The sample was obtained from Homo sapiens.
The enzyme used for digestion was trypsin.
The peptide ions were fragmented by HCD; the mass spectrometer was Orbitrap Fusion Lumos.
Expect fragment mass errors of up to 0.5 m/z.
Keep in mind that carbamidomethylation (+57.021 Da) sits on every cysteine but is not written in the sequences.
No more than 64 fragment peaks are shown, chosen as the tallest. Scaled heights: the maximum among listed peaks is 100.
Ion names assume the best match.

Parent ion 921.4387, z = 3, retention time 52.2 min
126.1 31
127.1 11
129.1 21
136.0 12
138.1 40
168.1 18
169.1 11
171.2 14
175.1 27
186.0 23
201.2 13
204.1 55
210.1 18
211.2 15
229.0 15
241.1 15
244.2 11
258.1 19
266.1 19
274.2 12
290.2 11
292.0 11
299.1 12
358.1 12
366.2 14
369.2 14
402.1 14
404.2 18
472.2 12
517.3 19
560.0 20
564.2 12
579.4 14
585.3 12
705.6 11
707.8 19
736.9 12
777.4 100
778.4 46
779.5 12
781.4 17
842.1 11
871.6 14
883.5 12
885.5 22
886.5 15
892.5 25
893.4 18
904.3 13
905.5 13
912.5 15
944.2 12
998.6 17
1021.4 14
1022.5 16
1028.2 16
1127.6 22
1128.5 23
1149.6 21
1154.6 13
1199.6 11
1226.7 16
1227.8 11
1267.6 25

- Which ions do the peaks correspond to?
  y6+ at 777.4; y6+ iso1 at 778.4; y1+ at 175.1; y7+ at 892.5; b10+ at 1127.6; b8+ at 885.5; y9+ at 1149.6; y4+ at 517.3; y7+ iso1 at 893.4; y3+ at 404.2; b9+ at 998.6; b11+ at 1226.7; b8+ iso1 at 886.5; b15++ at 871.6; y8+ at 1021.4; b2+ at 171.2; imm Y at 136.0; b3+ at 299.1; y2+ at 290.2; b11+ iso1 at 1227.8

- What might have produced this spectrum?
  - GLQETDKIIEVEEEQEDPYLNDR 0.99

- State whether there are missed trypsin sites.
  1 skipped, after K7.